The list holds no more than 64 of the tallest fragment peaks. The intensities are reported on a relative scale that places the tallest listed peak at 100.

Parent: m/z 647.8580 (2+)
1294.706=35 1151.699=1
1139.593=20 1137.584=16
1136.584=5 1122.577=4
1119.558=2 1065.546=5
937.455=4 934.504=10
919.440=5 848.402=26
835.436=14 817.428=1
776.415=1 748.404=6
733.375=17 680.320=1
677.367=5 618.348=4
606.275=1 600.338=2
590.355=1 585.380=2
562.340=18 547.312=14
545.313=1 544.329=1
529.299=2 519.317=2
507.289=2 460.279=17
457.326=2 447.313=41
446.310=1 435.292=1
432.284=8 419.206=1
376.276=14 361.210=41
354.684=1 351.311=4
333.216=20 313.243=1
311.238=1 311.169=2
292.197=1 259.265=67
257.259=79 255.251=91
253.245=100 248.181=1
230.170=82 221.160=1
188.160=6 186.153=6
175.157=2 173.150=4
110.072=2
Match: [TMT6plex]-MVSADDAK[TMT6plex] (prob. 0.99)
Mods: a TMT 6/10/11-plex tag on the N-terminus and a TMT 6/10/11-plex tag on K8
Chemical formula: C49[13C]8H97N11[15N]2O18S
Theoretical neutral mass: 1293.7004 Da
Cleavages seen: 7 of 7
Protein: EF-hand domain-containing protein (KIW84_074077, A0A9D4VT33)
Protein's organism: Pisum sativum
Residues the ladder does not order: none
Interpreted peaks: 376.276 (y1), 447.313 (y2), 562.340 (y3), 677.367 (y4), 748.404 (y5), 835.436 (y6), 934.504 (y7), 361.210 (b1), 460.279 (b2), 547.312 (b3), 618.348 (b4), 733.375 (b5), 848.402 (b6), 919.440 (b7), 544.329 (y3-H2O), 545.313 (y3-NH3), 817.428 (y6-H2O), 529.299 (b3-H2O), 600.338 (b4-H2O), 333.216 (a1), 432.284 (a2), 519.317 (a3), 590.355 (a4), 1294.706 (precursor), 230.170 (intact tag)

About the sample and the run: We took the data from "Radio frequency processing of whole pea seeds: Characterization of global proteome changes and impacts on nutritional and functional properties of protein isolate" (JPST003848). Source organism: Lathyrus oleraceus subsp. oleraceus. Recorded for this sample: material: seed protein isolate. Proteolytic enzyme: trypsin. Tandem mass spectra were obtained on Q Exactive.